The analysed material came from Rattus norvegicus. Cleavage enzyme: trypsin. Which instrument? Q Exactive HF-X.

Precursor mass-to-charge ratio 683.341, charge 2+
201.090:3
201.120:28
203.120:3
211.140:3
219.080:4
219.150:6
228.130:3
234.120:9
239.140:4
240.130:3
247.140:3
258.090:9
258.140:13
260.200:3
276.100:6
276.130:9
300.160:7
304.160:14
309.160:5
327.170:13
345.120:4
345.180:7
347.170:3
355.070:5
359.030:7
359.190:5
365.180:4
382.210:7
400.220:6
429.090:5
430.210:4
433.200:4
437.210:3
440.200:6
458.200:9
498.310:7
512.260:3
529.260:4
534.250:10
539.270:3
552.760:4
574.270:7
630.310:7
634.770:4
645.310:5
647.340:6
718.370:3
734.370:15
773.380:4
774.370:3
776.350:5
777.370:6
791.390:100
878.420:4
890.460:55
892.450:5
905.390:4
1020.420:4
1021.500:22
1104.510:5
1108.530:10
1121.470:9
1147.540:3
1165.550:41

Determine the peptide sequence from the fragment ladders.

The precursor m/z of 683.341 at charge 2+ translates to a neutral mass of 1364.667 Da.

Beginning at water plus a proton (19.018), read the y ions from the C-terminus:
y2 304.160: +285.142 = a gap that could be E + R, or V + W
y3 433.200: +129.040 = E
y4 534.250: +101.050 = T
y5 647.340: +113.090 = L/I
y6 734.370: +87.030 = S
y7 791.390: +57.020 = G
y8 890.460: +99.070 = V
y9 1021.500: +131.040 = M
y10 1108.530: +87.030 = S
y11 1165.550: +57.020 = G
From the end of the y ladder to the whole peptide (MH+): 200.12 = a gap that could be L/I + S, or T + V

b ladder (N-terminus first), start = proton (1.007):
b2 201.120: +200.113 = a gap that could be L/I + S, or T + V
b3 258.140: +57.020 = G
b4 345.180: +87.040 = S

Reading, N- to C-terminus: [200.113 Da]GSMVGSLTE[285.142 Da] (unresolved stretches are given as masses). I and L are not distinguished.

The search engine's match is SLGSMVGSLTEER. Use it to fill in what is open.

200.113: SL, 200.116 by calculation
285.142: ER, 285.144 by calculation
Total: 1364.661 Da calculated, 1364.667 Da from the precursor.

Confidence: 99%
Fragment assignments: 304.160 y2, 433.200 y3, 534.250 y4, 647.340 y5, 734.370 y6, 791.390 y7, 890.460 y8, 1021.500 y9, 1108.530 y10, 1165.550 y11, 201.120 b2, 258.140 b3, 345.180 b4, 630.310 y5-NH3, 773.380 y7-H2O, 774.370 y7-NH3, 1147.540 y11-H2O, 574.270 y11-H2O^2+, 240.130 b3-H2O, 327.170 b4-H2O, 458.200 b5-H2O, 219.080 SM internal, 258.090 GSM-H2O internal, 276.100 GSM internal, 359.190 GSLT internal